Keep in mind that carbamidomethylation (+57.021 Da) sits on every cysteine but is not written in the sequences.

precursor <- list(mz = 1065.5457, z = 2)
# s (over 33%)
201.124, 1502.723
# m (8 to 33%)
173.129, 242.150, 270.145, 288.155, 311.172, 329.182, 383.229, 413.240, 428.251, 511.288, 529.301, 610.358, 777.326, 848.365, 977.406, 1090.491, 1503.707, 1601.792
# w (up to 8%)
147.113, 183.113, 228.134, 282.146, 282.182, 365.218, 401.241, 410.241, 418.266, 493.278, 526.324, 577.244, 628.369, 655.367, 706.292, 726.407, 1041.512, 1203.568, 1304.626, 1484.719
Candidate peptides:
1. TVSLQVPTTIIEAAEDEADK: 0.99
Mods: none
Formula: C91H152N22O36
Calculated mass: 2129.0740 Da
Precursor mass error: +1.4 ppm
Backbone bonds with an ion: 14 of 19
Protein: Ammonium transporter (amt-4, Q17663)
Residues: 551-570
Organism: Caenorhabditis elegans
Order not shown by the fragments: T1-V2, P7-T8, D16-D19
Matched peaks:
y1	147.113
a2	173.129
b2-H2O	183.113
b2	201.124
internal QV	228.134
internal LQ	242.150
b3-H2O	270.145
b3	288.155
internal SLQ-H2O	311.172
internal SLQ	329.182
b4-H2O	383.229
b4	401.241
internal PTTI	413.240
internal VSLQ	428.251
b5-H2O	511.288
internal PTTII	526.324
b5	529.301
y5	577.244
b6-H2O	610.358
b6	628.369
internal PTTIIE	655.367
y6	706.292
y7	777.326
y8	848.365
y9	977.406
y10	1090.491
y11	1203.568
y12	1304.626
y14-H2O	1484.719
y14	1502.723
y15	1601.792

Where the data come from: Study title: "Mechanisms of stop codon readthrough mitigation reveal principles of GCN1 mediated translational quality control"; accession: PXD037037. The study's record names Caenorhabditis elegans and Homo sapiens. The proteins had been digested by trypsin. Acquired on Q Exactive HF with HCD.